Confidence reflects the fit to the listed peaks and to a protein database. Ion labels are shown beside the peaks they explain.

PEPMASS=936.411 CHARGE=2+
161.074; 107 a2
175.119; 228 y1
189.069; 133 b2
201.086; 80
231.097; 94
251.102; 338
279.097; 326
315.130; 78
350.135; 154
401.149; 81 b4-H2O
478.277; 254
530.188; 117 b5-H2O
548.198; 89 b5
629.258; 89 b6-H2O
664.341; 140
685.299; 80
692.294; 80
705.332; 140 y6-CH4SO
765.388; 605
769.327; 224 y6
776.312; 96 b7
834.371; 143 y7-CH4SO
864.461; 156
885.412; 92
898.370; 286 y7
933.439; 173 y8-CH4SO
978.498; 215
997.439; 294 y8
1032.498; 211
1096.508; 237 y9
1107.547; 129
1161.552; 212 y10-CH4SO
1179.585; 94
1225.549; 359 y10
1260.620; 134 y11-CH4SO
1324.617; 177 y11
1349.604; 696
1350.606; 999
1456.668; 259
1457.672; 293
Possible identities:
* GMETEVEVVEGM(ox)QFDR [almost certain, 99%]
Elemental formula: C77H122N20O30S2; Calculated mass: 1870.8077 Da; Intensity explained: 38%; Cleavages seen: 8 of 15; Source protein: Chaperonin GroEL (groEL1, A1B877); Position in protein: 182-197; Protein's organism: Paracoccus denitrificans; Neutral mass: 1870.807 Da

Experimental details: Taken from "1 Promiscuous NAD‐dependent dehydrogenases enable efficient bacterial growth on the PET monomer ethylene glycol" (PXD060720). The origin of the sample is Paracoccus denitrificans SD1. Experimental condition: material: cells. Proteins were subjected to digestion with trypsin. Setup: Orbitrap Exploris 480, HCD.